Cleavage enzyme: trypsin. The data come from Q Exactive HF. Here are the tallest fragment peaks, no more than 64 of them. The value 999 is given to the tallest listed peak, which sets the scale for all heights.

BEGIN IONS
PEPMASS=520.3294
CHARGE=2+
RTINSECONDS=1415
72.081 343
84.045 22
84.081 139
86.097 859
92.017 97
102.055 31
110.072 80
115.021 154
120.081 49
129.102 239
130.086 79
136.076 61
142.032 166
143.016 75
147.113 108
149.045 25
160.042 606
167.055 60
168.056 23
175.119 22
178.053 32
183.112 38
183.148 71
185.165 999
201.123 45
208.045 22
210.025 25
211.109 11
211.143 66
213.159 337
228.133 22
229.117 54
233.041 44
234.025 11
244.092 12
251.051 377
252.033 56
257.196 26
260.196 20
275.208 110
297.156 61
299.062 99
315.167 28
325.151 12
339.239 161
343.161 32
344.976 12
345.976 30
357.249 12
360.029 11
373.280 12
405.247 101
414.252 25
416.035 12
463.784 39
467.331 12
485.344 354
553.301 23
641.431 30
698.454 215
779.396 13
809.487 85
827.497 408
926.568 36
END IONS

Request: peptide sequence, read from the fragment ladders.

Neutral mass 1038.644 Da (precursor m/z 520.3294, 2+).

y series read C-terminus first; origin at water plus a proton (19.018):
y1 147.113: +128.095 = K
y2 275.208: +128.095 = K
y4 485.344: +210.136 = a gap, perhaps L/I + P
y ion 641.431: +156.087 = a gap, perhaps R, or G + V
y ion 698.454: +57.023 = G
y ion 827.497: +129.043 = E
y ion 926.568: +99.071 = V
Whole peptide (MH+) minus the last y ion: 113.08 = L/I

From these steps alone: LVEG(156.087 Da)(210.136 Da)KK. I and L are not distinguished.

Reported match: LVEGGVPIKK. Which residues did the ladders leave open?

156.087 Da is GV, whose residues add up to 156.090.
210.136 Da is PI, whose residues add up to 210.137.
Total: 1038.644 Da calculated, 1038.644 Da from the precursor.

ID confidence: 0.99
Peak labels: [(147.113, "y1"), (275.208, "y2"), (485.344, "y4"), (641.431, "y6"), (698.454, "y7"), (827.497, "y8"), (414.252, "y8(2+)"), (926.568, "y9"), (463.784, "y9(2+)"), (213.159, "b2"), (129.102, "y1-H2O"), (130.086, "y1-NH3"), (257.196, "y2-H2O"), (467.331, "y4-H2O"), (809.487, "y8-H2O"), (405.247, "y8-H2O(2+)"), (185.165, "a2"), (183.148, "internal-PI-CO"), (201.123, "internal-VE-CO"), (211.109, "internal-VE-H2O"), (211.143, "internal-PI"), (229.117, "internal-VE"), (244.092, "internal-EGG"), (339.239, "internal-PIK"), (343.161, "internal-VEGG"), (72.081, "immonium V"), (84.045, "immonium E-H2O"), (84.081, "immonium K-NH3"), (86.097, "immonium L/I"), (102.055, "immonium E")]